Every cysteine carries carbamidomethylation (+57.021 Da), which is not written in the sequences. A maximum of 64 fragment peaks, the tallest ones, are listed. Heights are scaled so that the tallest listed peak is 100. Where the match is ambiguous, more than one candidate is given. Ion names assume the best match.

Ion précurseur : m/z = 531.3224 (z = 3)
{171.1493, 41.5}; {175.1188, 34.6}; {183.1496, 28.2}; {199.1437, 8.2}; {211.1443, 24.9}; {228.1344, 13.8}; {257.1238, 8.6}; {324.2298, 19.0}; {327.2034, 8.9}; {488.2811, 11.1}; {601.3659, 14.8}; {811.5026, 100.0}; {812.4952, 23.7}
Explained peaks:
175.12	y1 +R
488.28	y4 +LAE
601.37	y5 +L
811.50	y7 +PL
199.14	b2 +VV
171.15	a2
183.15	internal-PL-28
211.14	internal-PL
228.13	internal-QV
257.12	internal-QQ
324.23	internal-PLL
327.20	internal-VGGL
Shortlist: {"VVGGLQQVPLLLAER": "90%"}
Mods: none
Monoisotopic mass: 1590.9457 Da
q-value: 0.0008
Stretches of unproven order: G3-V8, P9-L10, L12-E14

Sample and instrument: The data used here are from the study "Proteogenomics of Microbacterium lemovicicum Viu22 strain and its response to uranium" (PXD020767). Sample organism: Microbacterium sp. LEw-1055. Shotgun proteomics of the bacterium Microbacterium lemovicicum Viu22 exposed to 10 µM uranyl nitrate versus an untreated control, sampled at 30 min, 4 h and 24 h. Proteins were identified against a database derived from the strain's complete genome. Proteolysis was carried out with trypsin. Instrument | Q Exactive HF.